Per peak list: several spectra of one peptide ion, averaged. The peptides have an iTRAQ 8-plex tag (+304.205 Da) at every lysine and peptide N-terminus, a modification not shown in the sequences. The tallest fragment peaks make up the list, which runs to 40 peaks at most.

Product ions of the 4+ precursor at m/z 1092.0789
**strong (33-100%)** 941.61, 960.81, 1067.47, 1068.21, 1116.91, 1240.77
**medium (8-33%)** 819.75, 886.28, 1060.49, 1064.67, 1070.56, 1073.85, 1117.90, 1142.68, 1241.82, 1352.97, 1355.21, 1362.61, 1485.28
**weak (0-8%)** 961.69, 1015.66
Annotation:
y5	941.61
y6	1070.56
y13²⁺	886.28
y16²⁺	1067.47
b15²⁺	960.81
b17²⁺	1060.49
b18²⁺	1116.91
b23²⁺	1362.61
Possible peptides:
1. LFVGNLPFNVDSAQLAQLFESAGNVEMVEVIYDK (toss-up, 60%)
2. another sequence or form (toss-up, 40%)

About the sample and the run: The sample is from Arabidopsis thaliana. The data were collected using CID fragmentation. MS2 resolution: low (0.5 m/z tolerance).